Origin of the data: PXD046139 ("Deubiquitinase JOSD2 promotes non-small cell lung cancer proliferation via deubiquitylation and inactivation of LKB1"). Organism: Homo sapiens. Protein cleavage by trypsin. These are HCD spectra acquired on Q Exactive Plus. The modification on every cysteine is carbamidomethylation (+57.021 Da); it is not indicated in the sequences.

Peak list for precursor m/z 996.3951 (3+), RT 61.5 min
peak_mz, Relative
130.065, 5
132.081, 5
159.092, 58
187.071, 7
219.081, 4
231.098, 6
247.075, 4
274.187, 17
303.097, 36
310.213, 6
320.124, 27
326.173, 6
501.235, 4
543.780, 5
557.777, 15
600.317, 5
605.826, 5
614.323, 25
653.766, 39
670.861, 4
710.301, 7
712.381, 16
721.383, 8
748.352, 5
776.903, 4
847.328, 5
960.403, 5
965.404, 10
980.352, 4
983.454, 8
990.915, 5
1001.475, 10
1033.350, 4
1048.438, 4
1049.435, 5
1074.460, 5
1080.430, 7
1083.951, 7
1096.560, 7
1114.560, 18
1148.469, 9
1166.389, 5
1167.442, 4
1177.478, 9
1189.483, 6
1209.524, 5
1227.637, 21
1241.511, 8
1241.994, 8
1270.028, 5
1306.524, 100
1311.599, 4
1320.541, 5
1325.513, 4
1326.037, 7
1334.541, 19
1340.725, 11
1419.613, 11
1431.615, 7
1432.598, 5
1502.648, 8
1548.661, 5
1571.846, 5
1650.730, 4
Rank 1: DMMANFHLNDLEAPHEDDAEGEGEWD
ID confidence: firm, 99%
PTMs: none; Molecular formula: C125H175N33O49S2; Precursor error: -0.8 ppm; Taxon: Homo sapiens
Fragment ions:
y(2): 320.124
b(2): 247.075
b(7): 847.328
b(8): 960.403
b(9): 1074.460
b(10): 1189.483
b(12): 1431.615
b(13): 1502.648
b(17)^2: 990.915
b(18)^2: 1048.438
b(19)^2: 1083.951
b(20)^2: 1148.469
b(22)^2: 1241.511
b(23)^2: 1270.028
b(24)^2: 1334.541
b(24)-H2O^2: 1325.513
b(24)-NH3^2: 1326.037
a(2): 219.081
immonium W: 159.092